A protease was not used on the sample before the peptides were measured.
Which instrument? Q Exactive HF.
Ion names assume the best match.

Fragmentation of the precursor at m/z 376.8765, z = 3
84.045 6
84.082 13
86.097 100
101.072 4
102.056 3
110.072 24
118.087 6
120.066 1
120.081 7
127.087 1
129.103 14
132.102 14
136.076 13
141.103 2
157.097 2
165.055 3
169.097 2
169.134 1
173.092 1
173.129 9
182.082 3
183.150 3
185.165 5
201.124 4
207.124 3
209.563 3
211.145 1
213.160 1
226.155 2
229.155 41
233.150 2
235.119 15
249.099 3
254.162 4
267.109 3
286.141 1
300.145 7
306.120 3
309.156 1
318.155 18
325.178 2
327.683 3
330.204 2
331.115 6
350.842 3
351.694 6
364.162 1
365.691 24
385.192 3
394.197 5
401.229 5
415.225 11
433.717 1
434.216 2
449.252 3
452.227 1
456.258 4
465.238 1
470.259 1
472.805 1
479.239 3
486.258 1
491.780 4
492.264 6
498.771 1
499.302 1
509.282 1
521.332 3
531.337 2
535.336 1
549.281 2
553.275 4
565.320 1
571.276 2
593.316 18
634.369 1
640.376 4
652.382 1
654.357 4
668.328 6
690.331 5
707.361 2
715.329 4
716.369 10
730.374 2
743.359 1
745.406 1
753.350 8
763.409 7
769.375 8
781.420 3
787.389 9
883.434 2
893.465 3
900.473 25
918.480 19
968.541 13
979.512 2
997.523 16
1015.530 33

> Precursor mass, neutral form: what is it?
The neutral mass is 1127.608 Da, from (m/z − 1.00728) × 3.

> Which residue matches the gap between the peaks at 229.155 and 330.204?
Gap 101.049: threonine (T), residue mass 101.048.

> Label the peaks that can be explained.
132.102 = y1 | 229.155 = y2 | 330.204 = y3 | 652.382 = y6 | 781.420 = y7 | 918.480 = y8 | 1015.530 = y9 | 211.145 = b2 | 900.473 = b8 | 997.523 = b9 | 449.252 = y4-H2O | 634.369 = y6-H2O | 763.409 = y7-H2O | 883.434 = b8-NH3 | 979.512 = b9-H2O | 183.150 = a2 | 207.124 = internal PH-CO | 235.119 = internal PH | 249.099 = internal HE-H2O | 267.109 = internal HE | 364.162 = internal PHE | 452.227 = internal HEGK | 549.281 = internal PHEGK | 84.045 = imm. E-H2O | 84.082 = imm. K-NH3 | 86.097 = imm. L/I | 102.056 = imm. E | 110.072 = imm. H

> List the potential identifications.
IPHEGKHTPL - secure

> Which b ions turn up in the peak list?
b2, b8 and b9.

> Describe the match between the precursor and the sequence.
theoretical_mz=376.8769; error=-0.9 ppm.

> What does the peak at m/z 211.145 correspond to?
The ion b2 gives the peak at m/z 211.145; it corresponds to the first 2 residues (IP), charge 1+.